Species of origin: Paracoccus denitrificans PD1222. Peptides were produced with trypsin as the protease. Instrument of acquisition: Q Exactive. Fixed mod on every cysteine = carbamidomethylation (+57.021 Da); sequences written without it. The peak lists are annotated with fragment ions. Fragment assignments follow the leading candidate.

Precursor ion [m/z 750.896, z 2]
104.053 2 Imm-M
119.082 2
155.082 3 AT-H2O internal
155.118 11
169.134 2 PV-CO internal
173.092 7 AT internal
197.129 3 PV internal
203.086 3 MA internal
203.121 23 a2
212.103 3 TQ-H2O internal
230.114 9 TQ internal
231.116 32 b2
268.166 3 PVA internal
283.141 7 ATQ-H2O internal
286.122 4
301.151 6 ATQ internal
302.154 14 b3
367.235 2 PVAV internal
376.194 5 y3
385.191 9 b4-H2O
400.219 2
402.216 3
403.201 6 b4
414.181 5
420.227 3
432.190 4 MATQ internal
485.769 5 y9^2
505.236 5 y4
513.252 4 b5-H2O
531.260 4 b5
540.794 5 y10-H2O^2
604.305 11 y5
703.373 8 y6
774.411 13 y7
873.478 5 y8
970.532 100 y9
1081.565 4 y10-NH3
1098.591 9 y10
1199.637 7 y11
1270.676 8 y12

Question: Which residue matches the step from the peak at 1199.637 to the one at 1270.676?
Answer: The interval measures 71.039 and matches alanine (A), residue mass 71.037.

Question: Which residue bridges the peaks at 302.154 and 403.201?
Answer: The match is threonine (T): gap 101.047, residue mass 101.048.

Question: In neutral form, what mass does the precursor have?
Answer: By the relation M = (m/z − 1.00728) × 2, M is 1499.777 Da.

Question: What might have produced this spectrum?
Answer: VMATQPVAVVENSR
How sure: 99%
Also possible: -

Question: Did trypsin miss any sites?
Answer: Missed sites: 0.